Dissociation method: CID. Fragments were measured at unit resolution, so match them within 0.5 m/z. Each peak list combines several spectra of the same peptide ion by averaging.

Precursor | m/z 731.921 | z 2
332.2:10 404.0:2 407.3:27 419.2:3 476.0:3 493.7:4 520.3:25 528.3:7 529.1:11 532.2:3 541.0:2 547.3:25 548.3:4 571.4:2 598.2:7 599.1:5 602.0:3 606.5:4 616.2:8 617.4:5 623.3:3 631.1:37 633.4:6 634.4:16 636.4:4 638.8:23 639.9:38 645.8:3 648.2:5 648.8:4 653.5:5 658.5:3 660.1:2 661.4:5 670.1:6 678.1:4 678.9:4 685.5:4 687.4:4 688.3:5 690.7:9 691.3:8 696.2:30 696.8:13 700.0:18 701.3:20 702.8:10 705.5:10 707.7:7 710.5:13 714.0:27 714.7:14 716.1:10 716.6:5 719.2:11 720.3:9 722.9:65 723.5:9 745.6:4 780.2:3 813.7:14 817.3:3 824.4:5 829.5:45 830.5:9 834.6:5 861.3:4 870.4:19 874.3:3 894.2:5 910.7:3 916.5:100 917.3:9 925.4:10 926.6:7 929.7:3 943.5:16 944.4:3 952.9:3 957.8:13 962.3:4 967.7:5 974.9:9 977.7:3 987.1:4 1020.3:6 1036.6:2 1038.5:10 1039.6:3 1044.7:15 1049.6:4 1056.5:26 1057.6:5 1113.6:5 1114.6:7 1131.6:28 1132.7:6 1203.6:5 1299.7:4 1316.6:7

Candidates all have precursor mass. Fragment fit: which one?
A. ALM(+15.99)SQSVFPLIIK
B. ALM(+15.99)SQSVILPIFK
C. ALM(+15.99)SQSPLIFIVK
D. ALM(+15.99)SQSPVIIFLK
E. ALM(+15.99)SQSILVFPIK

D - ALM(+15.99)SQSPVIIFLK.

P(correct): 0.99
Fragment matches:
mz,ion
407.3,y3
520.3,y4
633.4,y5
829.5,y7
916.5,y8
1044.7,y9
1131.6,y10
639.9,y11++
696.2,y12++
332.2,b3
419.2,b4
547.3,b5
634.4,b6
943.5,b9
1056.5,b10
1203.6,b11
1316.6,b12
1113.6,y10-H2O
1114.6,y10-NH3
631.1,y11-H2O++
529.1,b5-H2O
616.2,b6-H2O
925.4,b9-H2O
1038.5,b10-H2O
1299.7,b12-NH3
722.9,precursor-H2O++
548.3,b5 M+1
926.6,b9-H2O M+1
944.4,b9 M+1
1057.6,b10 M+1
1132.7,y10 M+1